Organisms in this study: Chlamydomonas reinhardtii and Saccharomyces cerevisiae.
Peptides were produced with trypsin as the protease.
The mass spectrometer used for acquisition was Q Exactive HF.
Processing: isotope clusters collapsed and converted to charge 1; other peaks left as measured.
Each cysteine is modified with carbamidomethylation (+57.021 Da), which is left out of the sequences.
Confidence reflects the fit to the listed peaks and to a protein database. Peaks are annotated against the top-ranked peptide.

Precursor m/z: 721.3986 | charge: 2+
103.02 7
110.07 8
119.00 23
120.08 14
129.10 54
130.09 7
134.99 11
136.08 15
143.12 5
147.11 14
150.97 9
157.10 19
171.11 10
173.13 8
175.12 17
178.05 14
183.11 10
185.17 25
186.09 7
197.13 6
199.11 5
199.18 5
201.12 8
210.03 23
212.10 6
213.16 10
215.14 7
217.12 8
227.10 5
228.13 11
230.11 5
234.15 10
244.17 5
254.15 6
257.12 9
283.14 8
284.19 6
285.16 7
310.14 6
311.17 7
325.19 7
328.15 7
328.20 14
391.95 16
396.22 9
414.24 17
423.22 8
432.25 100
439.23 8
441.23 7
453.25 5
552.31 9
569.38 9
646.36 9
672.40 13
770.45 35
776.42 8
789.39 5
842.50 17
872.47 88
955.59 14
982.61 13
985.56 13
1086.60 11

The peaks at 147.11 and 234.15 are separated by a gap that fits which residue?
Here the gap is 87.04, a match for serine (S) with its residue mass of 87.03.

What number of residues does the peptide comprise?
Residue count: 15.

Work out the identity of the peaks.
147.11 = y(1) +K | 234.15 = y(2) +S | 432.25 = y(4) +PT | 872.47 = y(8) | 985.56 = y(9) +L | 1086.60 = y(10) +T | 157.10 = b(2) +GV | 228.13 = b(3) +A | 285.16 = b(4) +G | 130.09 = y(1)-17 | 217.12 = y(2)-17 | 414.24 = y(4)-18 | 439.23 = b(6)-18 | 552.31 = b(7)-18 | 129.10 = a(2) | 143.12 = int. VA-28 | 171.11 = int. VA | 197.13 = int. TL-18 | 199.11 = int. PT | 212.10 = int. GAT-18 | 215.14 = int. TL | 227.10 = int. PE | 230.11 = int. GAT | 310.14 = int. PET-18 | 328.15 = int. PET | 441.23 = int. TLPE

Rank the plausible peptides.
GVAGATLPETIPTSK
Reliability: 0.99

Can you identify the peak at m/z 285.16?
At m/z 285.16 the ion is b(4), which denotes the first 4 residues (GVAG), charge 1+.

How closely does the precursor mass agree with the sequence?
By calculation the m/z is 721.3985, which means an error of +0.2 ppm.